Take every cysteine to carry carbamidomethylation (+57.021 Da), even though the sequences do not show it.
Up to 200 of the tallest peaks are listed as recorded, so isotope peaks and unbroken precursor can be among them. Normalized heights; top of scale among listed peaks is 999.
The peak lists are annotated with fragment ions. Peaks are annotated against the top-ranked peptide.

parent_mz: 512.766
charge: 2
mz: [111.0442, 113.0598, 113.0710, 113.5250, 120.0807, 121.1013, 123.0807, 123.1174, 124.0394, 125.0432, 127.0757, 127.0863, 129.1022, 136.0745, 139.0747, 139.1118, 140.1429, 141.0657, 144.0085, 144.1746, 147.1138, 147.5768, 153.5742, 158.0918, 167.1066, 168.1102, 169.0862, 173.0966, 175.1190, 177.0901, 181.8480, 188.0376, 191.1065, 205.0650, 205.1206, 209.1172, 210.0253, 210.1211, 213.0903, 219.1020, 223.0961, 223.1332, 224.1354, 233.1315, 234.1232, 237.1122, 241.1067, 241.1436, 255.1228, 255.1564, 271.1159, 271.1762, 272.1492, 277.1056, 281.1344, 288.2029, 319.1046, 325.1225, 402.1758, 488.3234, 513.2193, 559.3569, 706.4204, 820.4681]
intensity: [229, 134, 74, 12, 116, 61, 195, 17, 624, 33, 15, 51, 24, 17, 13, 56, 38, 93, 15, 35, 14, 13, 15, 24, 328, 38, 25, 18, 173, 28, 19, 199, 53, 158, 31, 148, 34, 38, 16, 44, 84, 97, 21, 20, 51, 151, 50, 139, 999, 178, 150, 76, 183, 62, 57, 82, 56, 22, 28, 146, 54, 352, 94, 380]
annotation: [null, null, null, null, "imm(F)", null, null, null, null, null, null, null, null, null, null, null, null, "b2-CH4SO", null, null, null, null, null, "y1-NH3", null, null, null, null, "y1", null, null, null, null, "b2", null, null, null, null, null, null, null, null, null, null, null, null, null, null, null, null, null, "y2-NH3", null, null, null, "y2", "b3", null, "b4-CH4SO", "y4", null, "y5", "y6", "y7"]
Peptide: GM[+15.9949]NFASILR
Certainty: high
Molecular formula: C44H73N13O13S; Theoretical neutral mass: 1023.5172 Da; Matched intensity: 26%; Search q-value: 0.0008; Precursor neutral mass: 1023.517 Da

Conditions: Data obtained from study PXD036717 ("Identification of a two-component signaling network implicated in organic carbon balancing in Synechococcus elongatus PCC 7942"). Sample source (organism): Synechococcus elongatus PCC 7942 = FACHB-805. The sample: strain: PCC 7942; material: cells; genotype: sucrose export strain (CscB-SPS); extract: streptavidin-enriched biotinylated proteins; comparison: ManS-APEX2 bait versus parent strain without fusion. The digesting enzyme was trypsin. These spectra were measured on Q Exactive. Fragments with a clear isotope pattern were recalculated as singly charged ions.